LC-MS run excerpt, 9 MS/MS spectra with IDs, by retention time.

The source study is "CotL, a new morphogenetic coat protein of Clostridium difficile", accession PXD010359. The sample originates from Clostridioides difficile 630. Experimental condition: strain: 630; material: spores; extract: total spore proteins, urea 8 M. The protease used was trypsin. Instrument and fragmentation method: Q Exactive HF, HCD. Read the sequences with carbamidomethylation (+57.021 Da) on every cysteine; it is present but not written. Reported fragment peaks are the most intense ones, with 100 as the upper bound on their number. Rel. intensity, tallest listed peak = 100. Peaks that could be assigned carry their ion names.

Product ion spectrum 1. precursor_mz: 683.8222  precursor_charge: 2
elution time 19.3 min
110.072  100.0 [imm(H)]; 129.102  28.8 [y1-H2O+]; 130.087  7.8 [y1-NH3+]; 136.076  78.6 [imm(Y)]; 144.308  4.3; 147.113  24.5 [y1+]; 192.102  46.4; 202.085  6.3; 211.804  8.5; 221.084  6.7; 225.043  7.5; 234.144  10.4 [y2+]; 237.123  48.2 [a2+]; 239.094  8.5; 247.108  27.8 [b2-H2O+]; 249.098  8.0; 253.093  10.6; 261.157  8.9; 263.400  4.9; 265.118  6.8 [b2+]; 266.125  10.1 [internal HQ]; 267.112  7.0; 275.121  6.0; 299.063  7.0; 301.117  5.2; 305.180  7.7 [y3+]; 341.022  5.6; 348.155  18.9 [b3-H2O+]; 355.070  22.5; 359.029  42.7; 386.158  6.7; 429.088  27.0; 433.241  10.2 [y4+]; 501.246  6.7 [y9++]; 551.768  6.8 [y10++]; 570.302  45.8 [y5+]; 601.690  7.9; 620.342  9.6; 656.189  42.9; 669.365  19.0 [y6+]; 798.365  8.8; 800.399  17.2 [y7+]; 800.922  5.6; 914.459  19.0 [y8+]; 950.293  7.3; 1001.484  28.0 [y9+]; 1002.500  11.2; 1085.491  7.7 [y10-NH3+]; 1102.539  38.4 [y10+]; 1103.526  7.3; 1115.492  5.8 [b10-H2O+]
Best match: YTTSNMVHQASK
Confidence: very strong, 99%
Mods: none; Molecular formula: C57H91N17O20S; Precursor mass error: -3.5 ppm; Bond coverage: 10 of 11; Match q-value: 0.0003

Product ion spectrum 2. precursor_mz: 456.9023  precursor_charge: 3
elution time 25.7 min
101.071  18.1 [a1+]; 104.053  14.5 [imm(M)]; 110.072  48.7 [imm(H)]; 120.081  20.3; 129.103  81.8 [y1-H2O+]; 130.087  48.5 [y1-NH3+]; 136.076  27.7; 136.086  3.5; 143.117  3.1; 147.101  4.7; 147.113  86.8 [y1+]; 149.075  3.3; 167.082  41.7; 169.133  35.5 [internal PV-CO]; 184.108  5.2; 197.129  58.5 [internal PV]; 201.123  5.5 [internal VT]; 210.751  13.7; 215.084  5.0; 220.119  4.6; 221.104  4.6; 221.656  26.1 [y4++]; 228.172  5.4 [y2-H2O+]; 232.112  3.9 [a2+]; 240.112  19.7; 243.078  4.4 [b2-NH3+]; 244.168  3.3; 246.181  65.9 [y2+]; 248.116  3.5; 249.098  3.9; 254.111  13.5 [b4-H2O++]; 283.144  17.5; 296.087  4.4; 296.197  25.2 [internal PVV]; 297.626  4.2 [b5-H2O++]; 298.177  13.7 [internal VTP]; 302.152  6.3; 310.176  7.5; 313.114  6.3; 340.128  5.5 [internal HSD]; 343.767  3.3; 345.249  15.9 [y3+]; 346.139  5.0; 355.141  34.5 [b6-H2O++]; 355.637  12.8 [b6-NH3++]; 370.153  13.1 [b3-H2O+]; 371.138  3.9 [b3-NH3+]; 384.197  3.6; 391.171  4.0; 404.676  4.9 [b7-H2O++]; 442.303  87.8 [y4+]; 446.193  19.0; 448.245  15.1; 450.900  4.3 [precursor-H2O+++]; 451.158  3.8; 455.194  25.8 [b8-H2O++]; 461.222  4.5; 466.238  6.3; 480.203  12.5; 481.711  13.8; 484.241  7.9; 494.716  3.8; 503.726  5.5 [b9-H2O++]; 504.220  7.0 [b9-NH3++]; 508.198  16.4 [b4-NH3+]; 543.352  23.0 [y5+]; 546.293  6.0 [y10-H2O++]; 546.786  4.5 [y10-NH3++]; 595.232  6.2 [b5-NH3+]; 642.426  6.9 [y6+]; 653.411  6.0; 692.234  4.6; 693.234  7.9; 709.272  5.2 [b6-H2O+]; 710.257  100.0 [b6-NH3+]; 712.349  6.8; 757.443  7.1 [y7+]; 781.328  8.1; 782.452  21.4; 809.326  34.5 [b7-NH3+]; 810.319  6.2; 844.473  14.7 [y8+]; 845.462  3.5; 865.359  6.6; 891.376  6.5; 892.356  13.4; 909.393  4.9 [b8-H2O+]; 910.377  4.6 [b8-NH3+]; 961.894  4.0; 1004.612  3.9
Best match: QMQHSDVTPVVK
Confidence: very strong, 99%
Mods: none; Molecular formula: C58H97N17O19S; Precursor mass error: -1.2 ppm; Bond coverage: 8 of 11; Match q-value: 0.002

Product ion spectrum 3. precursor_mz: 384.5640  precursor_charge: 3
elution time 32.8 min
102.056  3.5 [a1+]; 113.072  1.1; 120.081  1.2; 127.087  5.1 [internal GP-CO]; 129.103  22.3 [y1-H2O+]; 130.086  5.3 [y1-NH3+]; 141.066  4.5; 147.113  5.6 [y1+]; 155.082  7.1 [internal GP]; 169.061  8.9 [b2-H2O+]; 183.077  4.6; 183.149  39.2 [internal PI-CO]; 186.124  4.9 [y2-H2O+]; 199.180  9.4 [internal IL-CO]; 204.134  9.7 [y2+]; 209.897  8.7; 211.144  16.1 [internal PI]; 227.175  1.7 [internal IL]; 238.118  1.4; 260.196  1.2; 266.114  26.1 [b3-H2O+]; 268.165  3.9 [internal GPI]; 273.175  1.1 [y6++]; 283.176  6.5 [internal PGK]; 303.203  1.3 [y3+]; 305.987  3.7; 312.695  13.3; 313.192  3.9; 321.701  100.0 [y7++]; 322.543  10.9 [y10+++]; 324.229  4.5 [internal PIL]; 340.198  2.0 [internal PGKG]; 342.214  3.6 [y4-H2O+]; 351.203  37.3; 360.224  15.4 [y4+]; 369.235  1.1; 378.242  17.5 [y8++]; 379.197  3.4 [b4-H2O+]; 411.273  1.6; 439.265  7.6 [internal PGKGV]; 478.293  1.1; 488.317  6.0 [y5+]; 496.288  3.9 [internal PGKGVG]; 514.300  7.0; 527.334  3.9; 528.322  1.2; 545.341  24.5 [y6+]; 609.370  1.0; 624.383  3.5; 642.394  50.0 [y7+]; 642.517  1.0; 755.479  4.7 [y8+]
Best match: EGPILPGKGVGK
Confidence: very strong, 99%
Mods: none; Molecular formula: C52H90N14O15; Precursor mass error: -0.7 ppm; Bond coverage: 9 of 11; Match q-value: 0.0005

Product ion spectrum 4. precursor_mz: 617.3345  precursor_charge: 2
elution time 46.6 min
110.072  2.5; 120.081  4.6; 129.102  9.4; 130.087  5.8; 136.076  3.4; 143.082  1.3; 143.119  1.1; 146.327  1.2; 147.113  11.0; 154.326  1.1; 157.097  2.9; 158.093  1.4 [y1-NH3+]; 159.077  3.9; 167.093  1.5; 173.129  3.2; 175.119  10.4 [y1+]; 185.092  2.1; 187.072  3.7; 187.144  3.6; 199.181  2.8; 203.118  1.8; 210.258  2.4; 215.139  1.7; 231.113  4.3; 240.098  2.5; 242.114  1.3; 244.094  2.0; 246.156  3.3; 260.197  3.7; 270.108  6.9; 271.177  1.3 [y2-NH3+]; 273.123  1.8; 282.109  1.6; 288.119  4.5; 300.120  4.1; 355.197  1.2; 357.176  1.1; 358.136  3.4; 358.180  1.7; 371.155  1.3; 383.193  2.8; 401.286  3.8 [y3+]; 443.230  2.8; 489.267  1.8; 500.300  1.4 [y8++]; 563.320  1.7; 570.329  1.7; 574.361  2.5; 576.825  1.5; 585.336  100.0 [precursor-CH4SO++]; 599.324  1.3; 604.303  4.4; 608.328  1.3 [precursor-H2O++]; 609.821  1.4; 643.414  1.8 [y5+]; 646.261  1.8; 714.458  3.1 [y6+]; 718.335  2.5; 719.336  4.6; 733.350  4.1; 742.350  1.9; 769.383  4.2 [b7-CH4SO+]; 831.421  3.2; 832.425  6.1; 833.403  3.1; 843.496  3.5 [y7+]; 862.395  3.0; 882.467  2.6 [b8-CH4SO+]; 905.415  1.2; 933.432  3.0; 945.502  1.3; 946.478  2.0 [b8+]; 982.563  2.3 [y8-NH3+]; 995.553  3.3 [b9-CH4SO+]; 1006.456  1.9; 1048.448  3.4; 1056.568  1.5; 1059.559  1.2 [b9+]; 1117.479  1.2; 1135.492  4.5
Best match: SM[+15.9949]REALELLR
Confidence: strong, 90%
Mods: oxidation on M2; Molecular formula: C51H92N16O17S; Precursor mass error: -0.2 ppm; Bond coverage: 7 of 9; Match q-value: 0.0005

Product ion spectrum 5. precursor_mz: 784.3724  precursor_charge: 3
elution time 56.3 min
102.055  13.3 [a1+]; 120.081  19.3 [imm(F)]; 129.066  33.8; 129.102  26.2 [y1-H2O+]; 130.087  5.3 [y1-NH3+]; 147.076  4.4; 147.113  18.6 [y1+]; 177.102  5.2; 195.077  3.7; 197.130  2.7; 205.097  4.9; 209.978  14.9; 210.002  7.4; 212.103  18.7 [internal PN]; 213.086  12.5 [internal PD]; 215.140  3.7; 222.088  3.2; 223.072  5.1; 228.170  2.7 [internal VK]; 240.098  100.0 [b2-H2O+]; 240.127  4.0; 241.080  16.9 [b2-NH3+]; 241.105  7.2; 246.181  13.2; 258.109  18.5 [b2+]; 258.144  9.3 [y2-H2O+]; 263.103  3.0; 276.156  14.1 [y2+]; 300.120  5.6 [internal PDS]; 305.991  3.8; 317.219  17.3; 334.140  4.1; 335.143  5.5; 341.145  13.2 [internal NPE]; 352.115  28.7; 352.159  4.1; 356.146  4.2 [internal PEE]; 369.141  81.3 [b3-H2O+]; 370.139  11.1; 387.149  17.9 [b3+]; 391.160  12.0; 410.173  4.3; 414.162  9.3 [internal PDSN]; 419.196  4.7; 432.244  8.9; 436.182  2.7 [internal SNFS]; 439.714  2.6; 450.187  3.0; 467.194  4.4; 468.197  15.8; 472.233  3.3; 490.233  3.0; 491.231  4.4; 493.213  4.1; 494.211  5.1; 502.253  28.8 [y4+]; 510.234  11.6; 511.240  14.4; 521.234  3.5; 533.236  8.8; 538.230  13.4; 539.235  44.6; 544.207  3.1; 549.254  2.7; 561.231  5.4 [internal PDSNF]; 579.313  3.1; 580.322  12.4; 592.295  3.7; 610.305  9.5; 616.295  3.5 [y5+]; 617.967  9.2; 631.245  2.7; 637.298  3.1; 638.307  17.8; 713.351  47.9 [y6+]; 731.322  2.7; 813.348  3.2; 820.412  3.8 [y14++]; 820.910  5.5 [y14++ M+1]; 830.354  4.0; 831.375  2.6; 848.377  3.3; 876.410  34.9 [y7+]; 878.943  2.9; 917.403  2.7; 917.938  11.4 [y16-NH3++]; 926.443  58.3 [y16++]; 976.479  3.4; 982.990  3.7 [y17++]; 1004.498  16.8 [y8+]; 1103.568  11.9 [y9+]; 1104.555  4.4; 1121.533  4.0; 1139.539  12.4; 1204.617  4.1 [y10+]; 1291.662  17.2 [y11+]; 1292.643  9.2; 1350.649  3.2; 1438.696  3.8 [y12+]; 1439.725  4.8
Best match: EQELPDSNFSTVKYPNPEEK
Confidence: very strong, 99%
Mods: none; Molecular formula: C103H155N25O38; Precursor mass error: -0.5 ppm; Bond coverage: 15 of 19; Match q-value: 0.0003

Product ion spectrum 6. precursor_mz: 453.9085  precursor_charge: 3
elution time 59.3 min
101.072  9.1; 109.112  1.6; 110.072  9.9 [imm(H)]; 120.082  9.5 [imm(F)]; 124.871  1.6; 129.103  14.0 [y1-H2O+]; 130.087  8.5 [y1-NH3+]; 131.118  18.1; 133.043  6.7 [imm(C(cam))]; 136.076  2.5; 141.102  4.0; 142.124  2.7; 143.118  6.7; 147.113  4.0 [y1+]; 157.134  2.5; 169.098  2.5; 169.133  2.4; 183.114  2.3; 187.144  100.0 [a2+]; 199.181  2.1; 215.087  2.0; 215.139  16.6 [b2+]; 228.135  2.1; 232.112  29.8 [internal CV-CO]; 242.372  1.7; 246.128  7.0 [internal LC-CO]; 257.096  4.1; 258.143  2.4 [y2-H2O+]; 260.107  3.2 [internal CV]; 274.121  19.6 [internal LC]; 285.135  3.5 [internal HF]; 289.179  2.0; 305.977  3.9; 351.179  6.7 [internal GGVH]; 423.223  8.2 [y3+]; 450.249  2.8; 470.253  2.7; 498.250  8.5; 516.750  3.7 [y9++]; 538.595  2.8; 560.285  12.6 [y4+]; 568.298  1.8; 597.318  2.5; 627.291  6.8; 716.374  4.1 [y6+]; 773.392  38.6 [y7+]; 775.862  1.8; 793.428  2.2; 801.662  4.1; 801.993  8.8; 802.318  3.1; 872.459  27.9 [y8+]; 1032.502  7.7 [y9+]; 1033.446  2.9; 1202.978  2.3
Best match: TLLCVGGVHFEK
Confidence: very strong, 99%
Mods: only the fixed ones; Molecular formula: C61H98N16O17S; Precursor mass error: +1.5 ppm; Bond coverage: 8 of 11; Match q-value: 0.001

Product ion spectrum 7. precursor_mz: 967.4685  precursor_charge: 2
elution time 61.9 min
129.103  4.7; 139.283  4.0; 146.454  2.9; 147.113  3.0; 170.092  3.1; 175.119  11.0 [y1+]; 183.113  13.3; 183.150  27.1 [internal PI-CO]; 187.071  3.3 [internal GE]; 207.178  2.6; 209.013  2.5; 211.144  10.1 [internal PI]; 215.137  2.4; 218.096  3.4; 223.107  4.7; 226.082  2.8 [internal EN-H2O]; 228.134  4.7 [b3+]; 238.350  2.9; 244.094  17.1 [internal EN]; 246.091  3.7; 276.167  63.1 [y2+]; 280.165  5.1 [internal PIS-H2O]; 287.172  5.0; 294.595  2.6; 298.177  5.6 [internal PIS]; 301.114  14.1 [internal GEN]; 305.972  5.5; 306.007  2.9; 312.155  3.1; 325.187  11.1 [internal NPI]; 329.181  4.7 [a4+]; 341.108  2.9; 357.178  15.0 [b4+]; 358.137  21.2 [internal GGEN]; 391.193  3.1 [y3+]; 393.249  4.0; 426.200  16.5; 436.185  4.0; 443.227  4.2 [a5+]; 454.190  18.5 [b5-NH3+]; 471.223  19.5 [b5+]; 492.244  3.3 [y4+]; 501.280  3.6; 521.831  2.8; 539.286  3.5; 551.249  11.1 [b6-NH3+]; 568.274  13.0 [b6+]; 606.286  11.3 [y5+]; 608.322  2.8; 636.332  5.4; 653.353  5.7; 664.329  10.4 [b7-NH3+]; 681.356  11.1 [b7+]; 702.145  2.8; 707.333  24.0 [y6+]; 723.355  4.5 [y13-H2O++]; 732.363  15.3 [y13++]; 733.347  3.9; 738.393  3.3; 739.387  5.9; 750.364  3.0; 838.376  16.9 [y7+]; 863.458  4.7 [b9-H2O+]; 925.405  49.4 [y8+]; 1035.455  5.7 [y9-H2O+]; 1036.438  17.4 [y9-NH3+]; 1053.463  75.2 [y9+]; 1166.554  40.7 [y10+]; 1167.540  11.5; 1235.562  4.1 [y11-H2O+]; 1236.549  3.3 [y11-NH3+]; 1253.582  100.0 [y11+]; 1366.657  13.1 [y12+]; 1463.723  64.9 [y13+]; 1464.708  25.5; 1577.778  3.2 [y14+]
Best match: IGGENPISIQSMTNTDTR
Confidence: very strong, 99%
Mods: none; Molecular formula: C78H132N24O31S; Precursor mass error: +0.7 ppm; Bond coverage: 15 of 17; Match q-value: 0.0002

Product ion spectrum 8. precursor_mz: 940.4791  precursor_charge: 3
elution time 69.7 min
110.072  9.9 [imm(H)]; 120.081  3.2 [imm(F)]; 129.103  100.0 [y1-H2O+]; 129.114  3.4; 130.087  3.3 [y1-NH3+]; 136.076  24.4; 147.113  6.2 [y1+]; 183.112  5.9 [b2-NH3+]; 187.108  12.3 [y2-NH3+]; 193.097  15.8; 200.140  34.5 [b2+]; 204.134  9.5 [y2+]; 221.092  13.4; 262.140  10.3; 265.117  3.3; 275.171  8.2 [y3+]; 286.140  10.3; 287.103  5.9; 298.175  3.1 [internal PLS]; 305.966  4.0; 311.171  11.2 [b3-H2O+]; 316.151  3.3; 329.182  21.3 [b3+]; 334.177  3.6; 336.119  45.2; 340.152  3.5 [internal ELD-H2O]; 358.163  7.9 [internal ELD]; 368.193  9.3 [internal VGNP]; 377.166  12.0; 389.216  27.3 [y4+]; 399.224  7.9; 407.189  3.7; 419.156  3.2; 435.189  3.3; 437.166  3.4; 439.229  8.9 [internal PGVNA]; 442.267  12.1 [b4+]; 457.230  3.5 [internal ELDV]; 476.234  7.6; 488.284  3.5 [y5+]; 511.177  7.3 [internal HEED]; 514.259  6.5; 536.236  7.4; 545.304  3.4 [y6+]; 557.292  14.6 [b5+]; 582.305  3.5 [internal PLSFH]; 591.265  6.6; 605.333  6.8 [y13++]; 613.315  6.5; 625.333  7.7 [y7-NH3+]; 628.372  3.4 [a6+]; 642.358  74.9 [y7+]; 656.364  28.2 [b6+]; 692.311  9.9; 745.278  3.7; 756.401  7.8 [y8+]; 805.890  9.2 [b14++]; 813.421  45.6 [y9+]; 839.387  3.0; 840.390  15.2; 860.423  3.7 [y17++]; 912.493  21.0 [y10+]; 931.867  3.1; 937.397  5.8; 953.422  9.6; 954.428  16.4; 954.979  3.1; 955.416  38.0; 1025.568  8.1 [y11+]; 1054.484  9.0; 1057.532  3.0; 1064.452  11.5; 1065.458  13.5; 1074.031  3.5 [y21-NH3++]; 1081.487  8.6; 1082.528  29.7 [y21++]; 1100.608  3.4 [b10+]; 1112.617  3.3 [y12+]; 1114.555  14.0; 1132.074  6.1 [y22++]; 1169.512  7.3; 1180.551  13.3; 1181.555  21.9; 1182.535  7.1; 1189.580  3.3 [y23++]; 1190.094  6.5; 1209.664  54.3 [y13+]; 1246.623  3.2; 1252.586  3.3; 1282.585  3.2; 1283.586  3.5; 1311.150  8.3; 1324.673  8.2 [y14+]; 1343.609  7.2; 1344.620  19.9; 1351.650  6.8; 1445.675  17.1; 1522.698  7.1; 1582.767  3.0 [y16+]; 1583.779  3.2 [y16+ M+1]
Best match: AKELDVPLSFHEEDPSLVGNPGVNAGK
Confidence: very strong, 99%
Mods: none; Molecular formula: C124H195N33O42; Precursor mass error: +0.6 ppm; Bond coverage: 21 of 26; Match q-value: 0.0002

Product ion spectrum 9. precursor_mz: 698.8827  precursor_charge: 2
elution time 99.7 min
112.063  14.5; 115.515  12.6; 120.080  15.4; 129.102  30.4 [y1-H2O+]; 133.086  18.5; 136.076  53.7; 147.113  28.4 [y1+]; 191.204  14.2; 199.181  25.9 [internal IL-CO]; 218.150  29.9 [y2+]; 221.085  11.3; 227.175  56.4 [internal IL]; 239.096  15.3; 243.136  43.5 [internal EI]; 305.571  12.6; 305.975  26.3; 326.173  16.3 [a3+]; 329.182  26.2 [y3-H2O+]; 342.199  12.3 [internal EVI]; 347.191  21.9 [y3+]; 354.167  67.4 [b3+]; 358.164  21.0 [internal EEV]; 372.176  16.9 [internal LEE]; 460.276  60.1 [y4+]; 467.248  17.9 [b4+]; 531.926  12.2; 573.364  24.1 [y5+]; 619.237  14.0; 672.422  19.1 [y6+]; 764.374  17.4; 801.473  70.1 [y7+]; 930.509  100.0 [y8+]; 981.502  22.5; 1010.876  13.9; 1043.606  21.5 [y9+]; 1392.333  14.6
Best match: [-17.0265]-QEILEEVILEAK
Confidence: very strong, 99%
Mods: cyclisation to pyroglutamate on the N-terminus; Molecular formula: C63H105N13O22; Precursor mass error: +0.8 ppm; Bond coverage: 9 of 11; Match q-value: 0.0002